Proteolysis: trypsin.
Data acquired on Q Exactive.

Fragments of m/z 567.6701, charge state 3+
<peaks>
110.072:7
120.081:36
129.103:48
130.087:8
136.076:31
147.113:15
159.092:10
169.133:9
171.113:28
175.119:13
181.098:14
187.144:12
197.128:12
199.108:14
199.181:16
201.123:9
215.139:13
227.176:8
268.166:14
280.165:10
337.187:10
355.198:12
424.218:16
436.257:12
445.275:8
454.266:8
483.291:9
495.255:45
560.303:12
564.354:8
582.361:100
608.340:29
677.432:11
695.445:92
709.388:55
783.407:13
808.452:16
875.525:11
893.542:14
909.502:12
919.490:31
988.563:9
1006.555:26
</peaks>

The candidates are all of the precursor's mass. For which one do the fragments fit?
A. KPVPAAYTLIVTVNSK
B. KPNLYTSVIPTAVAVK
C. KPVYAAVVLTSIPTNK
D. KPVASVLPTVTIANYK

Candidate D.

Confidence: very strong, 99%
Annotated peaks: 582.361 b6; 695.445 b7; 709.388 y6; 129.103 y1-H2O; 495.255 y4; 136.076 imm. Y; 608.340 y5; 171.113 int. VA; 1006.555 y9; 808.452 y7; 424.218 y3; 147.113 y1; 893.542 b9; 199.108 int. PT; 181.098 int. PT-H2O; 268.166 int. PVA; 215.139 int. TI; 909.502 y8; 197.128 int. PV; 187.144 int. TI-CO; 355.198 y6 2+; 875.525 b9-H2O; 677.432 b7-H2O; 483.291 b5; 201.123 int. TV; 169.133 int. PV-CO; 454.266 int. PVASV; 564.354 b6-H2O; 130.087 y1-NH3